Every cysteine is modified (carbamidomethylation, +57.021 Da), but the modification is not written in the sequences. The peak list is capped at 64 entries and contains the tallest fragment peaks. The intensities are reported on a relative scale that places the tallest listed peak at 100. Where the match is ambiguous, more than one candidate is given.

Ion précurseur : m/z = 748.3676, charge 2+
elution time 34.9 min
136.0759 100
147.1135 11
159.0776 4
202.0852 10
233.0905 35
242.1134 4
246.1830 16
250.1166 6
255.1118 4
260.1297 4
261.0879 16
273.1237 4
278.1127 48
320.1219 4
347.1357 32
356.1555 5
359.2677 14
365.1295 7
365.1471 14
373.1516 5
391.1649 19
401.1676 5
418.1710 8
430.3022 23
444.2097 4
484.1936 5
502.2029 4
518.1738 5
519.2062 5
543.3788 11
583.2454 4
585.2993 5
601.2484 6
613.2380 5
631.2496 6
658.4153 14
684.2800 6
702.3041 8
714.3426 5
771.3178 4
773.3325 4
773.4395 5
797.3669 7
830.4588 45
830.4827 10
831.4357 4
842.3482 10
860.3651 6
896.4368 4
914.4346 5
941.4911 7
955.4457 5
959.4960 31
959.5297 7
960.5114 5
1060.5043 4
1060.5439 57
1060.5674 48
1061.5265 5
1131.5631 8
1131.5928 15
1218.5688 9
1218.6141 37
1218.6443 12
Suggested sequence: YNSATEGN(deam)DIALVK
Certainty: secure
Other candidates: none
Chemical formula: C64H102N16O25
Error: +0.3 ppm
Explained intensity: 62%
Backbone bonds with an ion: 12 of 13
Peaks accounted for: 136.0759 (immonium Y), 1060.5439 (y10), 278.1127 (b2), 830.4588 (y8), 1218.6141 (y12), 347.1357 (b3-H2O), 959.4960 (y9), 430.3022 (y4), 246.1830 (y2), 261.0879 (b2-NH3), 1131.5928 (y11), 365.1471 (b3), 658.4153 (y6), 359.2677 (y3), 543.3788 (y5), 147.1135 (y1), 418.1710 (b4-H2O), 941.4911 (y9-H2O), 250.1166 (a2), 401.1676 (int. GN(deam)DI), 773.4395 (y7), 159.0776 (int. SA)

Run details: Organisms in this study: Pan troglodytes and Pongo pygmaeus. Sample conditions: material: sperm cells. The protease here was trypsin. The mass spectrometer used for acquisition was Orbitrap Fusion.